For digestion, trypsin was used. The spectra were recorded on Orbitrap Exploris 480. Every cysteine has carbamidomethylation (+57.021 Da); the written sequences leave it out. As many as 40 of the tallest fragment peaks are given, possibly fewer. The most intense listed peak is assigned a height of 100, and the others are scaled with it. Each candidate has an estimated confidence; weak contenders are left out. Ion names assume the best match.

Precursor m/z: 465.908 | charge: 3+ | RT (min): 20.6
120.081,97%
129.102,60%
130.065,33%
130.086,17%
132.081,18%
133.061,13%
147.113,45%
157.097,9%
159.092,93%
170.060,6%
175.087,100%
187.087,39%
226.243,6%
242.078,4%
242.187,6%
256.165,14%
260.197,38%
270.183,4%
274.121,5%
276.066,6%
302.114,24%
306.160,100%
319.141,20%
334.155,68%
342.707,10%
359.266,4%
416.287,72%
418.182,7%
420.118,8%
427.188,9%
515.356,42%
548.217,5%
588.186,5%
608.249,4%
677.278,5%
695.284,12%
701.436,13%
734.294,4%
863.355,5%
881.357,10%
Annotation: {"147.113": "y1 +K", "260.197": "y2 +I", "359.266": "y3 +V", "416.287": "y4 +G", "515.356": "y5 +V", "701.436": "y6 +W", "608.249": "b5", "695.284": "b6 +S", "881.357": "b7 +W", "129.102": "y1-H2O", "130.086": "y1-NH3", "242.187": "y2-H2O", "342.707": "y6-NH3++", "677.278": "b6-H2O", "863.355": "b7-H2O", "157.097": "int(VG)", "256.165": "int(VGV)", "270.183": "int(GVI)", "274.121": "int(SW)", "276.066": "int(DC)", "420.118": "int(DCGS)", "120.081": "imm F", "159.092": "imm W"}
Leading candidate: FKDCGSWVGVIK
Estimated probability: 0.99
Other candidates: none
Modifications: only the fixed ones; Calculated monoisotopic mass: 1394.7017 Da; Share of listed intensity explained: 56%; Bond coverage: 7 of 11; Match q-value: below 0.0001; Residues the ladder does not order: F1-G5